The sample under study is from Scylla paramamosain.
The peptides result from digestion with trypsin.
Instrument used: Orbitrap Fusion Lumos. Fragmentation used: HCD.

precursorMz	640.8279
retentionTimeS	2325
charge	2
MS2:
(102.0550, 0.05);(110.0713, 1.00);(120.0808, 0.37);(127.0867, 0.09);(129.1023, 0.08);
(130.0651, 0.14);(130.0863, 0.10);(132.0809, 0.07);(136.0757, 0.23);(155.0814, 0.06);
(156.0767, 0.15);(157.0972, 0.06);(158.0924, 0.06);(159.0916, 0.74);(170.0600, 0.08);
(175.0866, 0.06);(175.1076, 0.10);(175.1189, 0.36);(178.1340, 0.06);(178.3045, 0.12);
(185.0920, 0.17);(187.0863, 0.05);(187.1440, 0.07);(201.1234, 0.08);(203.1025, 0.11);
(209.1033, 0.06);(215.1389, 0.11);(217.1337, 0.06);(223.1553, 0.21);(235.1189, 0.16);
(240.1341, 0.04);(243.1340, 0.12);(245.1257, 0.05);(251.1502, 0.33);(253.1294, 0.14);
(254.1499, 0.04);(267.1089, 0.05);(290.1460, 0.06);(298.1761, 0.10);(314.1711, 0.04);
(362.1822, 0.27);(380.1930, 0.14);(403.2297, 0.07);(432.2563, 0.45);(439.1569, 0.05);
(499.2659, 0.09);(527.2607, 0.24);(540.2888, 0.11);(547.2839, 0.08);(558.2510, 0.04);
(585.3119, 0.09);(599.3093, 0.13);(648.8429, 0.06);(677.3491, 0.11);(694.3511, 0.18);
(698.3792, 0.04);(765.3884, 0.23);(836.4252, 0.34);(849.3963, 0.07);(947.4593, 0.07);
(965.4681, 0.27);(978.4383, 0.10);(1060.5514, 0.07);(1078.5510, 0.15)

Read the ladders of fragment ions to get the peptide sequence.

The precursor has m/z 640.8279 and charge 2+, which gives a neutral mass of 1279.641 Da.

y fragments, read from the C-terminus, starting with one water and one proton (19.018):
y1 175.1189: +156.1011 = R
y? 432.2563: +257.1374 = possibly E + K, or R + T
y? 547.2839: +115.0276 = D
y? 694.3511: +147.0672 = F
y? 765.3884: +71.0373 = A
y? 836.4252: +71.0368 = A
y? 965.4681: +129.0429 = E
y? 1078.5510: +113.0829 = L/I
Spacing between the final y ion and MH+: 202.10 = possibly A + M, or C + V, or T + T

b-ion ladder, read starting at the N-terminus, from a single proton (1.007):
b2 203.1025: +202.0952 = possibly A + M, or C + V, or T + T
b? 849.3963: +646.2938 = a gap that this step does not resolve

Result: {202.0952}LEAAFD{257.1374}R, incomplete where a mass is shown. L stands for leucine or isoleucine, which have the same mass.

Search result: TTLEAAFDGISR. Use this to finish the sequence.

TT accounts for the 202.0952 gap (calc. 202.095).
GIS accounts for the 257.1374 gap (calc. 257.138).
The peptide's calculated mass is 1279.641 Da.

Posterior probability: 0.99
Ion assignments:
102.0550 → immonium E
120.0808 → immonium F
158.0924 → y(1)-NH3+
175.1076 → a(2)+
175.1189 → y(1)+
185.0920 → b(2)-H2O+
203.1025 → b(2)+
245.1257 → y(2)-NH3+
298.1761 → b(3)-H2O+
314.1711 → LEA internal
432.2563 → y(4)+
547.2839 → y(5)+
694.3511 → y(6)+
765.3884 → y(7)+
836.4252 → y(8)+
849.3963 → b(8)+
947.4593 → y(9)-H2O+
965.4681 → y(9)+
1060.5514 → y(10)-H2O+
1078.5510 → y(10)+